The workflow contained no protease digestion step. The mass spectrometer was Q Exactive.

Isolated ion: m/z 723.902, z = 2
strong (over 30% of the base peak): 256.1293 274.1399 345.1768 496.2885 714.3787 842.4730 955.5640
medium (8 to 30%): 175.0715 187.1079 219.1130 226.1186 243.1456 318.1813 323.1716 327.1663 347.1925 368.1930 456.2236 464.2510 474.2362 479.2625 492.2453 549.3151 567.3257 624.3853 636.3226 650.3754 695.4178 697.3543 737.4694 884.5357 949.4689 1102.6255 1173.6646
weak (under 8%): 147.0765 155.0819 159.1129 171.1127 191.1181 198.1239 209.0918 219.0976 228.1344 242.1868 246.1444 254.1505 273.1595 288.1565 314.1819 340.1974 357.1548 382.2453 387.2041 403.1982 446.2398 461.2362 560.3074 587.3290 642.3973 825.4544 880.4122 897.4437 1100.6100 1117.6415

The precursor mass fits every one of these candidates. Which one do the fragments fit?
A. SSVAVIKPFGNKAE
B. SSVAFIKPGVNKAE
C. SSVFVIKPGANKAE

Answer: B, SSVAFIKPGVNKAE.

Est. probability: 99%
Fragment ions: a2 147.0765, internal-PG 155.0819, internal-SV-28 159.1129, internal-VA 171.1127, b2 175.0715, internal-SV 187.1079, internal-AF-28 191.1181, y2 219.0976, internal-AF 219.1130, internal-IK 242.1868, internal-NK 243.1456, a3 246.1444, internal-PGV 254.1505, b3-18 256.1293, b3 274.1399, internal-NKA 314.1819, internal-VAF 318.1813, b4-18 327.1663, b4 345.1768, y3 347.1925, internal-PGVN 368.1930, internal-KPGV 382.2453, y4 461.2362, a5 464.2510, b5-18 474.2362, b5 492.2453, internal-PGVNK 496.2885, y5 560.3074, internal-PGVNKA 567.3257, b13(2+) 650.3754, y7-17 697.3543, y7 714.3787, y8-17 825.4544, y8 842.4730, y9 955.5640, b11 1100.6100, y10 1102.6255, y11 1173.6646